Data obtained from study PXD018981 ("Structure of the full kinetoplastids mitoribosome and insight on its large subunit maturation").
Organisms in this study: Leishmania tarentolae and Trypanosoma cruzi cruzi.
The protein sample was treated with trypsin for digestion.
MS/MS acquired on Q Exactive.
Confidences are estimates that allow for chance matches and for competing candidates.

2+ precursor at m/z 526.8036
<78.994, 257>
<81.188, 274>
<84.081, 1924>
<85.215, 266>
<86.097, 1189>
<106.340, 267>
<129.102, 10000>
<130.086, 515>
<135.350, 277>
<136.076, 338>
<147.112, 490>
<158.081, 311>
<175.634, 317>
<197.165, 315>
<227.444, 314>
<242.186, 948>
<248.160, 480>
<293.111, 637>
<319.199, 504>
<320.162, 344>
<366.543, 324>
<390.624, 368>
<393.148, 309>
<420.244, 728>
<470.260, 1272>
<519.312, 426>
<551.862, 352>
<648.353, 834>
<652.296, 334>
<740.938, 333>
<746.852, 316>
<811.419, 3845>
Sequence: LKYEVTATK, confident
Modified residues: none; Mass error: +1.2 ppm; Matched intensity: 80%; Backbone bonds with an ion: 8 of 8; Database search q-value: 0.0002; Protein match: Uncharacterized protein (C3747_64g725c, A0A2V2WK72); Location: 111-119; Measured neutral mass: 1051.593 Da; Stretches of unproven order: none
Peak identities: 84.081 = imm K-NH3 | 86.097 = imm L/I | 129.102 = y1-H2O | 130.086 = y1-NH3 | 136.076 = imm Y | 147.112 = y1 | 242.186 = b2 | 248.160 = y2 | 319.199 = y3 | 420.244 = y4 | 470.260 = y8++ | 519.312 = y5 | 648.353 = y6 | 811.419 = y7